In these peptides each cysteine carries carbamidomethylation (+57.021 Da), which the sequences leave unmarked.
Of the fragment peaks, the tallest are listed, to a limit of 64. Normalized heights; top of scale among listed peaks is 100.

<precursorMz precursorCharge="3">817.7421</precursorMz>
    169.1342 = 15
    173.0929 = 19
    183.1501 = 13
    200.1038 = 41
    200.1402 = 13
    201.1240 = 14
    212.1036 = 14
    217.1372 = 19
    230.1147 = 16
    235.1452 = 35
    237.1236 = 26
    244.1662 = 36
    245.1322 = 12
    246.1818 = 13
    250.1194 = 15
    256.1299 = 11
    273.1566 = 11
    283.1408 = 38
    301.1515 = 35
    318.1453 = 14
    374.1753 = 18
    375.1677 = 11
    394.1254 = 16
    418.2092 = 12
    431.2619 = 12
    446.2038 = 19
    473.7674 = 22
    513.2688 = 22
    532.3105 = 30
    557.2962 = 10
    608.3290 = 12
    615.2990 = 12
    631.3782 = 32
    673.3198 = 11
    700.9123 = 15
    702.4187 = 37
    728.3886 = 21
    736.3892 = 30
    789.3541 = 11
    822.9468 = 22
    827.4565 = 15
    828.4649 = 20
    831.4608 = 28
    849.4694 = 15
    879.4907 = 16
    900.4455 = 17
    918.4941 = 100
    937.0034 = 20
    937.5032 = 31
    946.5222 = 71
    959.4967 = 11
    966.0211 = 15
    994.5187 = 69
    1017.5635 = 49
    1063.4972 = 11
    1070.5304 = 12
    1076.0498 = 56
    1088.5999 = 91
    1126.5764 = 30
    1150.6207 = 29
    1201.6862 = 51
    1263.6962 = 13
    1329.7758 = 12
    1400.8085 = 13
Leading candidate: AGATYDDIEDAKIAVSEAVTNAVK [strong, 90%]
Elemental formula: C105H171N27O40
Calculated mass: 2450.2177 Da
Matched intensity: 62%
Annotation:
    169.1342 = 15 "?"
    173.0929 = 19 "internal AT"
    183.1501 = 13 "?"
    200.1038 = 41 "b3"
    200.1402 = 13 "internal AK"
    201.1240 = 14 "internal VT"
    212.1036 = 14 "internal GAT-H2O"
    217.1372 = 19 "?"
    230.1147 = 16 "internal GAT"
    235.1452 = 35 "?"
    237.1236 = 26 "?"
    244.1662 = 36 "?"
    245.1322 = 12 "?"
    246.1818 = 13 "y2"
    250.1194 = 15 "?"
    256.1299 = 11 "?"
    273.1566 = 11 "a4"
    283.1408 = 38 "b4-H2O"
    301.1515 = 35 "b4"
    318.1453 = 14 "?"
    374.1753 = 18 "?"
    375.1677 = 11 "?"
    394.1254 = 16 "internal YDD"
    418.2092 = 12 "?"
    431.2619 = 12 "y4"
    446.2038 = 19 "b5-H2O"
    473.7674 = 22 "?"
    513.2688 = 22 "?"
    532.3105 = 30 "y5"
    557.2962 = 10 "?"
    608.3290 = 12 "?"
    615.2990 = 12 "?"
    631.3782 = 32 "y6"
    673.3198 = 11 "b13-H2O++"
    700.9123 = 15 "y14++"
    702.4187 = 37 "y7"
    728.3886 = 21 "?"
    736.3892 = 30 "?"
    789.3541 = 11 "?"
    822.9468 = 22 "y16++"
    827.4565 = 15 "?"
    828.4649 = 20 "?"
    831.4608 = 28 "y8"
    849.4694 = 15 "?"
    879.4907 = 16 "y17++"
    900.4455 = 17 "?"
    918.4941 = 100 "y9"
    937.0034 = 20 "y18++"
    937.5032 = 31 "y18++ isotope"
    946.5222 = 71 "?"
    959.4967 = 11 "?"
    966.0211 = 15 "?"
    994.5187 = 69 "y19++"
    1017.5635 = 49 "y10"
    1063.4972 = 11 "?"
    1070.5304 = 12 "?"
    1076.0498 = 56 "y20++"
    1088.5999 = 91 "y11"
    1126.5764 = 30 "y21++"
    1150.6207 = 29 "?"
    1201.6862 = 51 "y12"
    1263.6962 = 13 "?"
    1329.7758 = 12 "y13"
    1400.8085 = 13 "y14"
Probably mixed in: LADSEVLVCTVIGFPLGASTTATK (3+, m/z 817.43): y6 608.3290, b6 615.2990, b7 728.3886, y8 736.3892, b8 827.4565, y9 849.4694, y10 946.5222, y12 1150.6207, y13 1263.6962

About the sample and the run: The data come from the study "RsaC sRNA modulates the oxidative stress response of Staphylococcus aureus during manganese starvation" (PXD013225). Derived from Staphylococcus aureus. Sample details: material: cytoplasmic proteins; method: label-free nanoLC-MS/MS. The protease used was trypsin.